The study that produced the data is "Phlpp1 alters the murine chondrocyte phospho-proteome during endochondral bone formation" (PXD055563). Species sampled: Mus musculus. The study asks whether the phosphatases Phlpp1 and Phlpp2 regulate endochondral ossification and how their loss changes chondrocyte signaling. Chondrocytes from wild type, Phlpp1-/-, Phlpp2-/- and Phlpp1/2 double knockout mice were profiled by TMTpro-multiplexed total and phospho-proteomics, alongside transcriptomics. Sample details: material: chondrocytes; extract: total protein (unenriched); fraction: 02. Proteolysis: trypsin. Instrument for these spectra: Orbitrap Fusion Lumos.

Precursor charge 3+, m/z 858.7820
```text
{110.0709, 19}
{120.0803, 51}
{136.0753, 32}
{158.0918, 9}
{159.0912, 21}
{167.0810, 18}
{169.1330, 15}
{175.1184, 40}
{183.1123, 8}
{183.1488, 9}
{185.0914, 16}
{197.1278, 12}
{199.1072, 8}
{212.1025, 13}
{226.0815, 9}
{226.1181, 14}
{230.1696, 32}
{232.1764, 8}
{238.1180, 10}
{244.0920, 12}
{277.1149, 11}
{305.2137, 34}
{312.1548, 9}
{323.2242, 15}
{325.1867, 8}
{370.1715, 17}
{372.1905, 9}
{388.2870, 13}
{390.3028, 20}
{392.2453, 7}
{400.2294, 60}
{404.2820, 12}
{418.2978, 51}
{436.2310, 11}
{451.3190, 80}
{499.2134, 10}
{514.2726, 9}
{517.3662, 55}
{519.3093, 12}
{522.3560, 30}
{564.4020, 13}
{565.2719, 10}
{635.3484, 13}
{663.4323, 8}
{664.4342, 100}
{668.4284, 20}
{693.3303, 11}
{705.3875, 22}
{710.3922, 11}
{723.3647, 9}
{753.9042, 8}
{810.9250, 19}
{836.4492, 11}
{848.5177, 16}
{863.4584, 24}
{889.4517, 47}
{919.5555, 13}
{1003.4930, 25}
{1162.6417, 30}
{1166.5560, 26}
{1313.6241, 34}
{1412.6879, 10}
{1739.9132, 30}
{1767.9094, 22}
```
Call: (+304.21)-IVFPSANEVFYNPVQEFNR
Estimated confidence: almost certain
Mods: a TMTpro tag on the N-terminus | Elemental formula: C114[13C]7H177N27[15N]2O33 | Calculated monoisotopic mass: 2573.3239 Da | Mass error: +0.1 ppm | Explained intensity: 55% | Backbone bonds with an ion: 14 of 18 | Protein: tRNA (guanine(26)-N(2))-dimethyltransferase (Trmt1, Q3TX08) | Taxon: Mus musculus | Observed mass: 2573.324 Da
Peak annotations:
```text
{110.0709, 19} <none>
{120.0803, 51} <imm F>
{136.0753, 32} <imm Y>
{158.0918, 9} <y1-NH3>
{159.0912, 21} <none>
{167.0810, 18} <int(PS-H2O)>
{169.1330, 15} <int(PV-CO)>
{175.1184, 40} <y1>
{183.1123, 8} <none>
{183.1488, 9} <none>
{185.0914, 16} <int(PS)>
{197.1278, 12} <int(PV)>
{199.1072, 8} <none>
{212.1025, 13} <int(NP)>
{226.0815, 9} <int(NE-H2O)>
{226.1181, 14} <none>
{230.1696, 32} <none>
{232.1764, 8} <none>
{238.1180, 10} <none>
{244.0920, 12} <int(NE)>
{277.1149, 11} <none>
{305.2137, 34} <cleaved tag>
{312.1548, 9} <none>
{323.2242, 15} <none>
{325.1867, 8} <int(PVQ)>
{370.1715, 17} <int(PSAN)>
{372.1905, 9} <none>
{388.2870, 13} <none>
{390.3028, 20} <a1>
{392.2453, 7} <none>
{400.2294, 60} <none>
{404.2820, 12} <none>
{418.2978, 51} <b1>
{436.2310, 11} <y3>
{451.3190, 80} <none>
{499.2134, 10} <int(PSANE)>
{514.2726, 9} <none>
{517.3662, 55} <b2>
{519.3093, 12} <none>
{522.3560, 30} <none>
{564.4020, 13} <none>
{565.2719, 10} <y4>
{635.3484, 13} <none>
{663.4323, 8} <none>
{664.4342, 100} <b3>
{668.4284, 20} <none>
{693.3303, 11} <y5>
{705.3875, 22} <none>
{710.3922, 11} <none>
{723.3647, 9} <none>
{753.9042, 8} <none>
{810.9250, 19} <none>
{836.4492, 11} <none>
{848.5177, 16} <b5>
{863.4584, 24} <none>
{889.4517, 47} <y7>
{919.5555, 13} <b6>
{1003.4930, 25} <y8>
{1162.6417, 30} <b8>
{1166.5560, 26} <y9>
{1313.6241, 34} <y10>
{1412.6879, 10} <y11>
{1739.9132, 30} <none>
{1767.9094, 22} <none>
```